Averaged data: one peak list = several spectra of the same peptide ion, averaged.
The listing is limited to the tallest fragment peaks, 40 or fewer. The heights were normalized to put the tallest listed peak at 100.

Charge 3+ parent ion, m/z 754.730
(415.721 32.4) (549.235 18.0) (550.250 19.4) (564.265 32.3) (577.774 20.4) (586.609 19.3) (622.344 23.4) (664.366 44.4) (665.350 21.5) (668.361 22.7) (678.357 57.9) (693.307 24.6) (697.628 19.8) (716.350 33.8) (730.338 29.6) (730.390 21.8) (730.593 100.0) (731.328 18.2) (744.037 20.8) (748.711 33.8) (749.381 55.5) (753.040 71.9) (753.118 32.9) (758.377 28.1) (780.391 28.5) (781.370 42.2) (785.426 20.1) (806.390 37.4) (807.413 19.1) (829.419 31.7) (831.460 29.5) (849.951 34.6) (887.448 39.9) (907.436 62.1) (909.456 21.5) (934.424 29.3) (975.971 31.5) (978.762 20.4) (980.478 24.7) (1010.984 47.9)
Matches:
#1 LKADQFKPAEQVTLEPYER [90%]
PTMs: none
Explained intensity: 33%
Bond coverage: 7 of 18
Stretches of unproven order: L1-K2, A3-F6, P8-V12, P16-R19
Fragment ions: y4 at 564.265, y5 at 693.307, y6 at 806.390, y7 at 907.436, y12 2+ at 716.350, y13 2+ at 780.391, y17 2+ at 1010.984, b7 at 831.460, b12 2+ at 678.357, b14 2+ at 785.426, b15 2+ at 849.951, prec-H2O 3+ at 748.711

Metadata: The sample derives from Zea mays. Fragmentation by CID.